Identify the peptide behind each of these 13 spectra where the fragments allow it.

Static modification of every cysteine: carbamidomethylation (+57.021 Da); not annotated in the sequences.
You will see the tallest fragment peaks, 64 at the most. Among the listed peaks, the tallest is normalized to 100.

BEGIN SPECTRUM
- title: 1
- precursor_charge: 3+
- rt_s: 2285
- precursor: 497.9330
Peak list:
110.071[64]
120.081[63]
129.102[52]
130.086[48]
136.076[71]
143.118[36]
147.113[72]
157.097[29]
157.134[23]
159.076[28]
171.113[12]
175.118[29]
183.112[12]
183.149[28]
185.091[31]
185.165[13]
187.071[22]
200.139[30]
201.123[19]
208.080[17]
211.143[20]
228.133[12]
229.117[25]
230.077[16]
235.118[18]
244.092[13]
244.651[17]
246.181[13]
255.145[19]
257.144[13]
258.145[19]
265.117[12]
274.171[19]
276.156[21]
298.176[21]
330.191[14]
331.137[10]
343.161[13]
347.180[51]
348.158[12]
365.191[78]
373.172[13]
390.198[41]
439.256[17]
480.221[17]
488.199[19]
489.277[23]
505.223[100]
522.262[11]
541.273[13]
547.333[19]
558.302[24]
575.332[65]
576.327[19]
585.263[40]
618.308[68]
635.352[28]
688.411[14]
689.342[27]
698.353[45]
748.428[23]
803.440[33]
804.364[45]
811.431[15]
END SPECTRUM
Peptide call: NIHPLIDALDNEK
Match confidence: 99%
Other contenders: none found
Calculated mass: 1490.7729 Da
Observed mass: 1490.777 Da
Labelled peaks: immonium H (110.071); y1-H2O (129.102); y1-NH3 (130.086); y1 (147.113); int. DA-CO (159.076); int. PL-CO (183.149); int. DA (187.071); a2 (200.139); int. ID-CO (201.123); int. PL (211.143); b2 (228.133); int. ID (229.117); int. DN (230.077); int. HP (235.118); int. NE (244.092); y2-H2O (258.145); y2 (276.156); int. LDN (343.161); b3-H2O (347.180); b3 (365.191); y3-NH3 (373.172); y3 (390.198); int. PLID (439.256); y4-NH3 (488.199); y4 (505.223); a5 (547.333); b5-NH3 (558.302); b5 (575.332); y5 (618.308); b6 (688.411); y6 (689.342); b7 (803.440); y7 (804.364)

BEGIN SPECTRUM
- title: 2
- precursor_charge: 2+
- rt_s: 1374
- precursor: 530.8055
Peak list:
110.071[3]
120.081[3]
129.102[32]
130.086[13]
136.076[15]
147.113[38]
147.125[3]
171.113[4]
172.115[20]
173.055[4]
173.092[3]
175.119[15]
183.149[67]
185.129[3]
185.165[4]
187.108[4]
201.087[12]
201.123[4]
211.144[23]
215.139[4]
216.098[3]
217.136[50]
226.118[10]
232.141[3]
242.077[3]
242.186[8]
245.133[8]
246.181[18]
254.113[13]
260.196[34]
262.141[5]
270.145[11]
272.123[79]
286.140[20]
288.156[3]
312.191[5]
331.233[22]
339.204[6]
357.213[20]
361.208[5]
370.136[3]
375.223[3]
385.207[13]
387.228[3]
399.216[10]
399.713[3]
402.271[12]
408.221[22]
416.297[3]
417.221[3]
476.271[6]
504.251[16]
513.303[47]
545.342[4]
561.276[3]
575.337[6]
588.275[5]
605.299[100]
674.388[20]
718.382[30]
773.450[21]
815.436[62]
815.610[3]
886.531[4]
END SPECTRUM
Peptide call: SSIVQ[+0.9840]ELKR
Match confidence: 80%
Other contenders: none found
Observed mass: 1059.596 Da
Labelled peaks: y1 (175.119); b3-H2O (270.145); b3 (288.156); b4 (387.228); y3 (416.297); y4 (545.342); y5 (674.388); y6 (773.450); y7 (886.531)

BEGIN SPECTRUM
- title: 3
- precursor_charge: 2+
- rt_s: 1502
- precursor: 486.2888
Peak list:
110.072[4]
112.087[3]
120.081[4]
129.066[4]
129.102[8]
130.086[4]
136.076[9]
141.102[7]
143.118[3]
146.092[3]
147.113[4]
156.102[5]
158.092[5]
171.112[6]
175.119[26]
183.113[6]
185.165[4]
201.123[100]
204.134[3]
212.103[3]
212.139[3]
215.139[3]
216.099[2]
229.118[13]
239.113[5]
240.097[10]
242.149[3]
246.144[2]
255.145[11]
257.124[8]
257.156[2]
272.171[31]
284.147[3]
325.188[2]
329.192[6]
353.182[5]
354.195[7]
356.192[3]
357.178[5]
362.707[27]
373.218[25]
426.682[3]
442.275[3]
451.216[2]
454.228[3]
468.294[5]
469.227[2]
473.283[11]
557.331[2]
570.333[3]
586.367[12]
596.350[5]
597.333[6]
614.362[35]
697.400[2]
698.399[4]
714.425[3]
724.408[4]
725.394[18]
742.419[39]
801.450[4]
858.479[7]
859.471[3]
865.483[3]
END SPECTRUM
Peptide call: LGSQLANIR
Match confidence: 90%
Other contenders: none found
Calculated mass: 970.5560 Da
Observed mass: 970.563 Da
Labelled peaks: immonium R-NH3 (112.087); a2 (143.118); y1-NH3 (158.092); b2 (171.112); y1 (175.119); y4 (473.283); y5 (586.367); y6-NH3 (697.400); y6 (714.425); y7 (801.450); y8 (858.479)

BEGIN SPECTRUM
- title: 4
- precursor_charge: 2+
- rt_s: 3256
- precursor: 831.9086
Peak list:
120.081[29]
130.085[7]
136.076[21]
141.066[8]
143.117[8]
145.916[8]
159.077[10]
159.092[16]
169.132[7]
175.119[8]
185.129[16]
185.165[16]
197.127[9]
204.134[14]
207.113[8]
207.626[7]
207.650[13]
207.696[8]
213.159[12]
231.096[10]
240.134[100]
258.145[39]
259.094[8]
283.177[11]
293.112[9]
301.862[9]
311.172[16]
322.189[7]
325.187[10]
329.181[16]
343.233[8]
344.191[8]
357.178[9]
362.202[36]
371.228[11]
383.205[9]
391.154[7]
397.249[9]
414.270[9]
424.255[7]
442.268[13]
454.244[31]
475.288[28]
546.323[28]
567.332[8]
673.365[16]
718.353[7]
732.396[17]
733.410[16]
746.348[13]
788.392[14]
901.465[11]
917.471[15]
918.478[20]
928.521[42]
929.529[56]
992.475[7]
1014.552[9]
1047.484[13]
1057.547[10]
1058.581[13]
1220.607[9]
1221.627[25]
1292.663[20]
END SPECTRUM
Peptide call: EEFGGELIDGGPW[+15.9949]LK
Match confidence: 35%
Other contenders: none found
Observed mass: 1661.803 Da
Labelled peaks: immonium F (120.081); y1-NH3 (130.085); immonium W (159.092); a2 (231.096); b2 (259.094); y6 (673.365); y7 (788.392); y8 (901.465); y9 (1014.552); b10 (1047.484)

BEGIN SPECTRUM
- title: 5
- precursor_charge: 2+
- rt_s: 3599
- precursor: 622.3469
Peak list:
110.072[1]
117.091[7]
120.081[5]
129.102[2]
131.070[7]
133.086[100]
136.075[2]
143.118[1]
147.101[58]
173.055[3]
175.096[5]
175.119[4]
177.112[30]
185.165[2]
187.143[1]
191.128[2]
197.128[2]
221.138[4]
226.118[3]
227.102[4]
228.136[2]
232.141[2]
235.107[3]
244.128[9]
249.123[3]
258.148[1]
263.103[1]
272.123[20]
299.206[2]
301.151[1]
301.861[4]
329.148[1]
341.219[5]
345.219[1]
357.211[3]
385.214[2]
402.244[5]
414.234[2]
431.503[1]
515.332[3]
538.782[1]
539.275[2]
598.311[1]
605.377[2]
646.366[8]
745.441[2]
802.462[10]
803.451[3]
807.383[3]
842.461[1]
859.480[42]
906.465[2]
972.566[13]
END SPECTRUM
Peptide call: N[+0.9840]GVIGGVMLGLGR
Match confidence: 98%
Other contenders: none found
Calculated mass: 1242.6754 Da
Observed mass: 1242.679 Da
Labelled peaks: b2 (173.055); y1 (175.119); int. IGG (228.136); y2 (232.141); a3 (244.128); b3 (272.123); int. LGLG (341.219); y3 (345.219); a4 (357.211); b4 (385.214); y4 (402.244); y5 (515.332); b7 (598.311); y6 (646.366); y7 (745.441); y8 (802.462); y9-NH3 (842.461); y9 (859.480); y10 (972.566)

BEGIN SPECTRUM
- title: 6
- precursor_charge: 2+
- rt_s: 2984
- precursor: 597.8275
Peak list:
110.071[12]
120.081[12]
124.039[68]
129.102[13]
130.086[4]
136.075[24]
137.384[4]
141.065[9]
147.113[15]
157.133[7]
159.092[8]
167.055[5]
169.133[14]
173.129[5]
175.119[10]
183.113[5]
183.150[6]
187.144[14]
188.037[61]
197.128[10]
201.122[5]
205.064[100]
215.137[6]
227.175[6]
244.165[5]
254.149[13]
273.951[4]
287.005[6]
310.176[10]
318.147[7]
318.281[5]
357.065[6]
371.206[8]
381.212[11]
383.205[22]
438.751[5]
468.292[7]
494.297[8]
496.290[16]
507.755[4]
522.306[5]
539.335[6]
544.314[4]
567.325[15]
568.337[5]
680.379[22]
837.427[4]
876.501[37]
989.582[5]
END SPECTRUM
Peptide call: GM[+15.9949]LPVWLAYK as its M+1 isotope
Match confidence: 99%
Other contenders: none found
Calculated mass: 1192.6315 Da
Observed mass: 1193.640 Da (M+1 peak)
Labelled peaks: y1-H2O (129.102); y1-NH3 (130.086); immonium Y (136.075); b2-CH4SO (141.065); y1 (147.113); immonium W (159.092); b2 (205.064); b3-CH4SO (254.149); y2 (310.176); b3 (318.147); int. WLA (371.206); y3 (381.212); int. PVW (383.205); y7++ (438.751); y4 (494.297); int. LPVW (496.290); int. PVWLA (567.325); y5 (680.379); y7 (876.501); y8 (989.582)

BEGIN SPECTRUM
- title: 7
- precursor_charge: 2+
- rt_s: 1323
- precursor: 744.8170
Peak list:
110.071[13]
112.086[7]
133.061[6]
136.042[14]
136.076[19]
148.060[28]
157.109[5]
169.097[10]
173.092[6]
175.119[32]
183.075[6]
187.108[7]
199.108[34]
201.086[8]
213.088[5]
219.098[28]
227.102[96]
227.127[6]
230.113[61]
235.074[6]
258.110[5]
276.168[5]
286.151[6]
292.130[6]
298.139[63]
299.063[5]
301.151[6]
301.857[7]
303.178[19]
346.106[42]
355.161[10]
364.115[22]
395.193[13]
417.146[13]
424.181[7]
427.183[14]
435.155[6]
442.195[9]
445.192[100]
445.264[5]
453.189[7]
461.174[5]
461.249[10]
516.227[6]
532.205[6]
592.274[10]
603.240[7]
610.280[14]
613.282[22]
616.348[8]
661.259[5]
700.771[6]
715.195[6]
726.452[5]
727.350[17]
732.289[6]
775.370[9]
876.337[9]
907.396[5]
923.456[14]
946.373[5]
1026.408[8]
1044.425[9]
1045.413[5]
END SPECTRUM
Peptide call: EAM[+31.9898]APEAGSPAPEAE
Match confidence: 90%
Other contenders: none found
Calculated mass: 1487.6086 Da
Observed mass: 1487.619 Da
Labelled peaks: y1 (148.060); a2 (173.092); b2-H2O (183.075); b2 (201.086); y2 (219.098); int. EAG (258.110); int. APE (298.139); b3-H2O (346.106); int. PEAG (355.161); b3 (364.115); int. PAPE (395.193); b4-H2O (417.146); y4-H2O (427.183); b4 (435.155); int. PEAGS (442.195); y4 (445.192); y5 (516.227); b5 (532.205); y6 (613.282); b6 (661.259); b7 (732.289); b9 (876.337); b11-H2O (1026.408); b11 (1044.425)

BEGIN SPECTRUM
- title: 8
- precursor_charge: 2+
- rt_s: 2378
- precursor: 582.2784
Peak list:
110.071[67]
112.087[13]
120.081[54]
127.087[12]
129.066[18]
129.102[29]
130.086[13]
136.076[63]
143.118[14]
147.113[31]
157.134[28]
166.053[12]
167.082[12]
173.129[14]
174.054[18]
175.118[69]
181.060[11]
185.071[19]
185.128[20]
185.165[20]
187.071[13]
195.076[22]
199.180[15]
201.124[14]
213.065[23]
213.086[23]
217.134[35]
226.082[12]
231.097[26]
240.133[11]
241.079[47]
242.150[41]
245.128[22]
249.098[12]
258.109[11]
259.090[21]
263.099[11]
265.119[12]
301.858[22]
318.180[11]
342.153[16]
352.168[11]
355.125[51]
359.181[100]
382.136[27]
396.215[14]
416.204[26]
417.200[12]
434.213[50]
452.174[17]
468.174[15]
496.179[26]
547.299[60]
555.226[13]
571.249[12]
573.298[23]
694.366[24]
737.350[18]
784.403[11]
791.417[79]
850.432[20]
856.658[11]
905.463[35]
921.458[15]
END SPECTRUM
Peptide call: EENPFLGW[+15.9949]R
Match confidence: 75%
Other contenders: none found
Observed mass: 1162.542 Da
Labelled peaks: immonium R-NH3 (112.087); immonium F (120.081); y1 (175.118); a2 (231.097); b2-H2O (241.079); b2 (259.090); int. FLG (318.180); b3-H2O (355.125); y2-H2O (359.181); y6++ (396.215); y3-H2O (416.204); y3 (434.213); b4-H2O (452.174); y4 (547.299); y5 (694.366); y6 (791.417); y7 (905.463)

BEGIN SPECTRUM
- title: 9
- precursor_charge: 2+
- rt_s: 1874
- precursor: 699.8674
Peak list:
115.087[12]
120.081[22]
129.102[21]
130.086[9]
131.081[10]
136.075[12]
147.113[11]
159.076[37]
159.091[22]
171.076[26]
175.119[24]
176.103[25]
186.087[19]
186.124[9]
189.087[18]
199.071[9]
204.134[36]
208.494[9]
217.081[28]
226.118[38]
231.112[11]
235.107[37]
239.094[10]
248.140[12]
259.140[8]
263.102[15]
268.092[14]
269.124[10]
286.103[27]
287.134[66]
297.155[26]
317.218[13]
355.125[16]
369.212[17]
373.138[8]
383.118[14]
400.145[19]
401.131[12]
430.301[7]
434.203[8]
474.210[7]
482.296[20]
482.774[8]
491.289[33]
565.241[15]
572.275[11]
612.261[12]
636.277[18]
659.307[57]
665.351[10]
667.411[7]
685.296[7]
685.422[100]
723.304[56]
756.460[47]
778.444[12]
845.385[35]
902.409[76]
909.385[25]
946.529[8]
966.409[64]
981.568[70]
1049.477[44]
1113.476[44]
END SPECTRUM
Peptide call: N[+0.9840]TSNPQAPGTLIGK
Match confidence: 98%
Other contenders: none found
Calculated mass: 1397.7151 Da
Observed mass: 1397.720 Da
Labelled peaks: y1-H2O (129.102); y1-NH3 (130.086); y1 (147.113); y2-H2O (186.124); a2 (189.087); b2-H2O (199.071); y2 (204.134); b2 (217.081); int. APG (226.118); b3-H2O (286.103); int. PQA (297.155); y3 (317.218); int. PGTL (369.212); b4-H2O (400.145); b4-NH3 (401.131); y4 (430.301); int. PGTLI (482.296); y10-NH3++ (482.774); y10++ (491.289); y7-H2O (667.411); y7 (685.422); y8 (756.460); y10 (981.568)

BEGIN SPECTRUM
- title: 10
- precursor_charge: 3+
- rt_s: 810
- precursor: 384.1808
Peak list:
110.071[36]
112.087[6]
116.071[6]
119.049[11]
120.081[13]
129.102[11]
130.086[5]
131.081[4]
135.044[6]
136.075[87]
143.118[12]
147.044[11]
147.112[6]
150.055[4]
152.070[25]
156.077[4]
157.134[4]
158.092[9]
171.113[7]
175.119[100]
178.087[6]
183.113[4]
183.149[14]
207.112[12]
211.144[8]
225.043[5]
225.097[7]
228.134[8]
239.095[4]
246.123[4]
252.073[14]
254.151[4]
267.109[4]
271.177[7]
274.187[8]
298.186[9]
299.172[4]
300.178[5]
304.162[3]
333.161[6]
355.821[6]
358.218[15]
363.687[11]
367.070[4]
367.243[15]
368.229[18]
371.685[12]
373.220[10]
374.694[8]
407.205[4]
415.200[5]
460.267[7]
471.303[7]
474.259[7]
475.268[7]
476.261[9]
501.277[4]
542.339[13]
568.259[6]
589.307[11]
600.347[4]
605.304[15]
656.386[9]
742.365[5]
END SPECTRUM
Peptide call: YASSHEW[+15.9949]VR
Match confidence: 70%
Other contenders: none found
Observed mass: 1149.521 Da
Labelled peaks: immonium H (110.071); immonium R-NH3 (112.087); immonium Y (136.075); y1-NH3 (158.092); y1 (175.119); a2 (207.112); int. SH (225.097); int. HE (267.109); y2 (274.187); y5++ (371.685); y6++ (415.200); y3 (476.261); y4 (605.304); y5 (742.365)

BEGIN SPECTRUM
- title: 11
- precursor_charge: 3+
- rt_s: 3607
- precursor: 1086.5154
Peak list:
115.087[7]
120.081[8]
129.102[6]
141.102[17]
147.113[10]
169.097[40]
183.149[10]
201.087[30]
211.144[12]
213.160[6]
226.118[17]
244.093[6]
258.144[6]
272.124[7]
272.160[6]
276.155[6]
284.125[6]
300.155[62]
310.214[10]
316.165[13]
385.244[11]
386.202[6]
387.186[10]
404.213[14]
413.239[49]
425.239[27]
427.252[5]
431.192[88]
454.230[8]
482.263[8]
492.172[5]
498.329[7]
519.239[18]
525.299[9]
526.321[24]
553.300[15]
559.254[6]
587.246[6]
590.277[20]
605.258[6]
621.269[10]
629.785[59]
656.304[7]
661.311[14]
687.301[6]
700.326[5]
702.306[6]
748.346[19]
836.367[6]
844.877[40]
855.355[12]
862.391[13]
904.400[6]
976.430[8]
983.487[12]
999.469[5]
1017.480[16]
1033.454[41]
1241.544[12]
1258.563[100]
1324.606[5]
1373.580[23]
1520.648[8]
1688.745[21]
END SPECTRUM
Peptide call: AEVLISW[+31.9898]GEPLVDGAPAFDPQGNNSAADQEK
Match confidence: 85%
Other contenders: none found
Calculated mass: 3256.5160 Da
Observed mass: 3256.524 Da
Labelled peaks: immonium F (120.081); y1-H2O (129.102); int. AP-CO (141.102); y1 (147.113); int. AP (169.097); int. PL-CO (183.149); b2 (201.087); int. PL (211.144); int. VL (213.160); int. PQ (226.118); int. DQ (244.093); y2-H2O (258.144); int. VDG (272.124); a3 (272.160); y2 (276.155); int. GEP (284.125); b3 (300.155); int. PLV (310.214); int. PAF (316.165); a4 (385.244); y3-H2O (386.202); y3-NH3 (387.186); y3 (404.213); b4 (413.239); int. PLVD (425.239); int. PAFD (431.192); int. PLVDG (482.263); int. SW[+31.9898]GE (492.172); a5 (498.329); y4 (519.239); b5 (526.321); int. PLVDGA (553.300); y5 (590.277); y12-NH3++ (621.269); y12++ (629.785); int. PAFDPQ (656.304); y6 (661.311); y13++ (687.301); y7 (748.346); y16-NH3++ (836.367); y16++ (844.877); y8 (862.391); y9 (976.430); b9-H2O (999.469); b9 (1017.480); y10 (1033.454); y12-NH3 (1241.544); y12 (1258.563); y13 (1373.580); y14 (1520.648); y16 (1688.745)

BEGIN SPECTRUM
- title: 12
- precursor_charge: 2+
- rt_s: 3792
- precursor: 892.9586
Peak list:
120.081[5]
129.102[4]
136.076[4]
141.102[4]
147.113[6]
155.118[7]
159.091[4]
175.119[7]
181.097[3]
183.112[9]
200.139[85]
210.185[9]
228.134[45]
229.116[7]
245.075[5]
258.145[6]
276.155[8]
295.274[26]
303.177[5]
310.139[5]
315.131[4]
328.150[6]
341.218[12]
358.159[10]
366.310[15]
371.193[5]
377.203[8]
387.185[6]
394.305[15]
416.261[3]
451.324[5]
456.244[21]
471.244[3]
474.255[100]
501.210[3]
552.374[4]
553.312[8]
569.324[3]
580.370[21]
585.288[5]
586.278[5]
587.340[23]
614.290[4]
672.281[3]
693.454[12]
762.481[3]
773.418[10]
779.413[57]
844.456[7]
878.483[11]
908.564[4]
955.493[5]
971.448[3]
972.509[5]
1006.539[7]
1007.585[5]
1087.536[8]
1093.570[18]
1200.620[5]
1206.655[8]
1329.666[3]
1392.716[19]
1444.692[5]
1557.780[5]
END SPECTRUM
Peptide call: NILDELDQAWLPTEK
Match confidence: 99%
Other contenders: none found
Calculated mass: 1783.8992 Da
Observed mass: 1783.903 Da
Labelled peaks: y1-H2O (129.102); y1 (147.113); immonium W (159.091); a2 (200.139); b2 (228.134); int. LD (229.116); int. DE (245.075); y2-H2O (258.145); y2 (276.155); int. PTE-H2O (310.139); int. DQA (315.131); int. PTE (328.150); b3 (341.218); int. LDE (358.159); y3 (377.203); b4 (456.244); int. ILDE (471.244); y4 (474.255); int. DQAW (501.210); y5-H2O (569.324); b5 (585.288); y5 (587.340); y6 (773.418); y7 (844.456); y8-NH3 (955.493); y8 (972.509); y9 (1087.536); y10 (1200.620); y11 (1329.666); y12 (1444.692); y13 (1557.780)

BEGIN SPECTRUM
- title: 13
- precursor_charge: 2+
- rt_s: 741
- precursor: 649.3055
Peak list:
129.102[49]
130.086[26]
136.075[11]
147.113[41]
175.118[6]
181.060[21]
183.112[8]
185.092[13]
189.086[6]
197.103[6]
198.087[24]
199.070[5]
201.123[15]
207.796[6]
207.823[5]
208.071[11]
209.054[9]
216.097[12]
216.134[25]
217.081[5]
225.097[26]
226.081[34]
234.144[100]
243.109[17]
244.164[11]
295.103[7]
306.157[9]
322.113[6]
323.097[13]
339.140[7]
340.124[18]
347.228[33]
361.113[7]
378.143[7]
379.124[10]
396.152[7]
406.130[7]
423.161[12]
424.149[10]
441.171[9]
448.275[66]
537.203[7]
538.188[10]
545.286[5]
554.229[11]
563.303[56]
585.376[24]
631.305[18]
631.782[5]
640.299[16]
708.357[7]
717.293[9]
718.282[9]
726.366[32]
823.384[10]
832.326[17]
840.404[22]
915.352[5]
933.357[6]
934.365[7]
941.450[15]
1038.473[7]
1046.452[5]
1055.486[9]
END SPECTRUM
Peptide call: QNNTNYN[+0.9840]TLSK
Match confidence: 99%
Other contenders: none found
Calculated mass: 1296.5946 Da
Observed mass: 1296.596 Da
Labelled peaks: y1-H2O (129.102); y1-NH3 (130.086); immonium Y (136.075); y1 (147.113); int. LS-H2O (183.112); int. N[+0.9840]T-CO (189.086); int. NT-H2O (198.087); int. N[+0.9840]T-H2O (199.070); int. LS (201.123); int. NT (216.097); y2-H2O (216.134); int. N[+0.9840]T (217.081); b2-H2O (225.097); b2-NH3 (226.081); y2 (234.144); b2 (243.109); b3-H2O (339.140); b3-NH3 (340.124); y3 (347.228); b4-NH3 (441.171); y4 (448.275); y5-H2O (545.286); b5-H2O (554.229); y5 (563.303); precursor-H2O++ (640.299); y6-H2O (708.357); b6-H2O (717.293); b6-NH3 (718.282); y6 (726.366); y7-NH3 (823.384); b7-H2O (832.326); y7 (840.404); b8-H2O (933.357); y8 (941.450); y9-NH3 (1038.473); b9-H2O (1046.452); y9 (1055.486)

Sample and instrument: Digestion enzyme: trypsin. Instrument: Q Exactive (fragmentation by HCD).